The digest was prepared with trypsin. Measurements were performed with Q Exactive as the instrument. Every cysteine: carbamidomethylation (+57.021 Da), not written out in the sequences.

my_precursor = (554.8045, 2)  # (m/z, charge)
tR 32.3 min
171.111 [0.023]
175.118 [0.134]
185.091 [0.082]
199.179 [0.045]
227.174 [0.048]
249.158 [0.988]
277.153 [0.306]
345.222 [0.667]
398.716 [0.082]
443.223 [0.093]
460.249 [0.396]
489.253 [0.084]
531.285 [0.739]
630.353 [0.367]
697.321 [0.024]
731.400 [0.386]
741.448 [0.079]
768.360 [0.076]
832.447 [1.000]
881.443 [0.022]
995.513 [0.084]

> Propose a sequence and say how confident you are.
LYTTVADGLR [confident, 99%]

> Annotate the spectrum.
internal VA = 171.111, y1 = 175.118, a2 = 249.158, b2 = 277.153, y3 = 345.222, y4-NH3 = 443.223, y4 = 460.249, y9-H2O(2+) = 489.253, y5 = 531.285, y6 = 630.353, y7 = 731.400, y8 = 832.447, y9 = 995.513

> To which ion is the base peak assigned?
m/z 832.447 is assigned as y8, that is, the last 8 residues (TTVADGLR), charge 1+.

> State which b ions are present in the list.
b2.

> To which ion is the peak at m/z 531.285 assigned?
The peak at m/z 531.285 belongs to y5, i.e. the last 5 residues (ADGLR), charge 1+.

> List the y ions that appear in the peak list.
y1, y3, y4, y5, y6, y7, y8 and y9.